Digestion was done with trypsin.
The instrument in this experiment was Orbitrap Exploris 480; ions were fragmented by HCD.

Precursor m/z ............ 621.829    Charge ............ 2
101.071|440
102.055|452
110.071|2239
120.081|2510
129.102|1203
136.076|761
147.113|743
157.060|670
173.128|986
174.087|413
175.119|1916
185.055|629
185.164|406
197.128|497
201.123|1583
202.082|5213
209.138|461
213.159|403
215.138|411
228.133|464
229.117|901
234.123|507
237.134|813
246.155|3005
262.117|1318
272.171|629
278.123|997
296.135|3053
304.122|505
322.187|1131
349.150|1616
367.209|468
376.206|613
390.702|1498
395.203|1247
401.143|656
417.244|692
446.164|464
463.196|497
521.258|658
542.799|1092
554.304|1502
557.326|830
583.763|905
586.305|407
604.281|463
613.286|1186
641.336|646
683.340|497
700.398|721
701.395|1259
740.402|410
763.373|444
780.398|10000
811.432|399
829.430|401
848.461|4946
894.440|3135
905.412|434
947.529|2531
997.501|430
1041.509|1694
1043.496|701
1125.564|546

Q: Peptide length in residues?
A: 11 residues.

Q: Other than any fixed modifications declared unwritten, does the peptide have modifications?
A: Nope.

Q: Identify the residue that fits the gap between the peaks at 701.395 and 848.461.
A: Delta = 147.066; match: phenylalanine (F) (residue mass 147.068).

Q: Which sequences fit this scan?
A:
1) ASHVFNLLDAR	highly likely

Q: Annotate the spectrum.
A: 848.46 -> y7, 296.14 -> b3, 246.16 -> y2, 947.53 -> y8, 120.08 -> Imm-F, 110.07 -> Imm-H, 175.12 -> y1, 701.40 -> y6, 395.20 -> b4, 542.80 -> y9^2, 278.12 -> b3-H2O, 367.21 -> a4, 997.50 -> b9

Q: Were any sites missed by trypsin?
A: No site was missed.

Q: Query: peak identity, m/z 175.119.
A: mz=175.119; ion=y1; description=the last residue (R), charge 1+

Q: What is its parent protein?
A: Glycine--tRNA ligase alpha subunit (glyQ, B5ZS33, Rhizobium leguminosarum), residues 260 to 270 (not unique: other genes encoding it, 1).

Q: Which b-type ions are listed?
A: b3, b4 and b9.